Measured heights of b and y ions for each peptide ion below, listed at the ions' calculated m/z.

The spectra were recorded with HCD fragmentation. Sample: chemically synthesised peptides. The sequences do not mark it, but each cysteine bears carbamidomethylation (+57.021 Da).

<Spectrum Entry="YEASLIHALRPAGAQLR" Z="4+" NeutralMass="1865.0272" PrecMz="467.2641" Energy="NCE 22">
<mass>175.119 293.113 356.709 364.150 397.235 407.708 434.759 434.930 443.227 451.182 472.625 491.301 501.635 525.314 526.820 544.320 564.266 568.329 595.349 615.357 651.891 677.350 708.433 712.410 751.949</mass>
<intensity>1 139 3 9 45 10 6 24 2 1 23 20 92 1000 83 2 4 306 98 1 29 1 10 9 13</intensity>
<ion>"y1" "b2" "y7++" "b3" "y11+++" "b7++" "y8++" "y12+++" "b8++" "b4" "y13+++" "y9++" "y14+++" "y15+++" "y10++" "y5" "b5" "y16+++" "y11++" "y6" "y12++" "b6" "y13++" "y7" "y14++"</ion>
</Spectrum>

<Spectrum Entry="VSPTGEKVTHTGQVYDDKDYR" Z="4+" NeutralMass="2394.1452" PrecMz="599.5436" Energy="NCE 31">
<mass>175.119 187.108 291.156 338.182 348.669 406.183 453.209 487.714 499.564 533.246 537.249 566.269 569.299 571.272 581.304 601.278 608.967 629.789 648.322 651.982 661.839 670.989 680.312 686.664 696.331 704.671 711.373 737.022 748.842 766.033 799.366 811.358 848.900 850.418 912.947 974.421 977.469 1005.979 1056.503 1073.490 1201.548 1258.570 1359.618</mass>
<intensity>49 349 76 1000 386 32 116 60 49 24 38 47 110 10 102 18 42 99 19 25 50 286 201 8 80 430 9 828 86 184 65 142 55 54 38 148 11 49 40 57 9 35 18</intensity>
<ion>"y1" "b2" "y4++" "y2" "y5++" "y6++" "y3" "y7++" "y12+++" "y13+++" "y8++" "y14+++" "b11++" "b6" "y4" "y9++" "y15+++" "y10++" "b18+++" "y16+++" "b13++" "y17+++" "y11++" "b19+++" "y5" "y18+++" "b14++" "y19+++" "y12++" "y20+++" "y13++" "y6" "y14++" "b16++" "y15++" "y7" "y16++" "y17++" "y18++" "y8" "y9" "y10" "y11"</ion>
</Spectrum>

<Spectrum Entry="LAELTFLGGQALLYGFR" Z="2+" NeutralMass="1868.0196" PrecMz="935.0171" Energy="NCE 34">
<mass>175.119 185.128 314.171 379.209 542.272 655.356 768.440 839.477 967.536 1024.557 1081.579 1194.663 1341.731 1442.779</mass>
<intensity>389 322 340 107 210 146 73 172 94 192 1000 567 385 311</intensity>
<ion>"y1" "b2" "b3" "y3" "y4" "y5" "y6" "y7" "y8" "y9" "y10" "y11" "y12" "y13"</ion>
</Spectrum>

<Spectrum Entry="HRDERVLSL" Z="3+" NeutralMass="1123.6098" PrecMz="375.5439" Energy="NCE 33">
<mass>110.071 132.102 147.587 205.101 219.134 294.167 347.673 397.207 409.194 453.749 494.283 497.265 538.237 694.338 716.430</mass>
<intensity>183 352 30 48 132 66 1000 338 204 338 33 202 48 13 18</intensity>
<ion>"imm(H)" "y1" "b2++" "b3++" "y2" "b2" "b5++" "b6++" "b3" "b7++" "y8++" "b8++" "b4" "b5" "y6"</ion>
</Spectrum>

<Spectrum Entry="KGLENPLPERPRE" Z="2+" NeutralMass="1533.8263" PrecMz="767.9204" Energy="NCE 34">
<mass>148.060 186.124 299.208 392.209 401.214 428.250 497.277 542.293 554.299 557.315 567.817 639.346 686.358 694.394 752.430</mass>
<intensity>298 381 516 251 894 1000 777 559 764 488 84 582 157 277 298</intensity>
<ion>"y1" "b2" "b3" "y6++" "y3" "b4" "y8++" "b5" "y9++" "y4" "b10++" "b6" "y5" "b12++" "b7"</ion>
</Spectrum>

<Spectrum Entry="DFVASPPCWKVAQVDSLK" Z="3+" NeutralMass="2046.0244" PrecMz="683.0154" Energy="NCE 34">
<mass>147.113 260.197 263.103 347.229 362.171 433.208 462.256 561.324 667.350 689.383 715.877 760.420 764.403 807.919 843.438 859.488 892.972 987.583 1173.663 1333.693 1430.746</mass>
<intensity>155 72 538 109 186 44 66 41 44 40 220 79 1000 176 105 66 39 52 46 25 48</intensity>
<ion>"y1" "y2" "b2" "y3" "b3" "b4" "y4" "y5" "y11++" "y6" "y12++" "y7" "y13++" "y14++" "y15++" "y8" "y16++" "y9" "y10" "y11" "y12"</ion>
</Spectrum>

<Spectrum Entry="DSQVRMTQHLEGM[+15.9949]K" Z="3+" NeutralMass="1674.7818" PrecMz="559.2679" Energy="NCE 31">
<mass>147.113 203.066 331.125 351.170 365.681 480.212 542.254 593.296 598.796 623.805 663.317 673.339 691.828 730.355 737.369 765.345 780.885 946.441</mass>
<intensity>656 169 185 235 590 380 959 1000 353 194 583 228 523 611 482 377 442 883</intensity>
<ion>"y1" "b2" "b3" "y3" "y6++" "y4" "b9++" "y5" "b10++" "y10++" "b11++" "y11++" "b12++" "y6" "y12++" "b13++" "y13++" "b8"</ion>
</Spectrum>

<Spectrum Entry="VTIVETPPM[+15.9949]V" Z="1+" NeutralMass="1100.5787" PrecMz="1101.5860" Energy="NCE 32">
<mass>201.123 265.122 314.207 362.174 413.276 459.227 560.275 643.366 740.419</mass>
<intensity>19 28 26 143 15 1000 74 7 6</intensity>
<ion>"b2" "y2" "b3" "y3" "b4" "y4" "y5" "b6" "b7"</ion>
</Spectrum>

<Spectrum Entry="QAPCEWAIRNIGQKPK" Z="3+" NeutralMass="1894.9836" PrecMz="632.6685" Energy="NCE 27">
<mass>147.113 200.103 244.166 297.156 470.788 527.330 557.341 562.849 655.888 720.410 762.872 800.425 826.920 848.951 884.470</mass>
<intensity>263 149 259 32 31 45 42 106 116 105 42 141 32 1000 48</intensity>
<ion>"y1" "b2" "y2" "b3" "y8++" "y9++" "y5" "y10++" "y11++" "y12++" "b13++" "y13++" "b14++" "y14++" "y15++"</ion>
</Spectrum>

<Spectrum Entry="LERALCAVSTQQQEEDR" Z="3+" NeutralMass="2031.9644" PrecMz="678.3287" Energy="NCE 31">
<mass>175.119 243.134 290.146 372.197 407.716 419.188 457.250 500.766 517.231 548.231 583.356 676.290 679.348 743.378 743.387 804.348 814.424 913.492 932.407 1000.524 1033.454 1101.572 1120.487 1229.631</mass>
<intensity>489 90 195 95 228 170 151 93 81 397 144 501 131 198 198 641 1000 615 316 208 230 95 555 85</intensity>
<ion>"y1" "b2" "y2" "b6++" "b7++" "y3" "b8++" "b9++" "y8++" "y4" "b5" "y5" "b12++" "b13++" "b6" "y6" "b7" "b8" "y7" "b9" "y8" "b10" "y9" "b11"</ion>
</Spectrum>

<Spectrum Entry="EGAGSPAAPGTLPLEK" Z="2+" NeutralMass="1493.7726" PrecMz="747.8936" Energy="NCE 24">
<mass>147.113 187.071 258.108 276.155 315.130 389.239 402.162 427.753 463.271 486.292 499.215 547.316 570.252 590.832 599.376 619.343 641.289 654.862 683.372 700.424 738.342 757.445 795.363 854.498 896.411 925.535 996.572 1009.495 1093.625 1106.548 1180.657 1219.632 1237.679 1308.716 1348.674</mass>
<intensity>29 33 40 30 30 11 341 16 20 382 22 578 73 69 53 21 276 23 12 12 9 31 4 1000 12 197 68 55 932 1 48 6 52 4 8</intensity>
<ion>"y1" "b2" "b3" "y2" "b4" "y3" "b5" "y8++" "y9++" "y4" "b6" "y11++" "b7" "y12++" "y5" "y13++" "b8" "y14++" "y15++" "y6" "b9" "y7" "b10" "y8" "b11" "y9" "y10" "b12" "y11" "b13" "y12" "b14" "y13" "y14" "b15"</ion>
</Spectrum>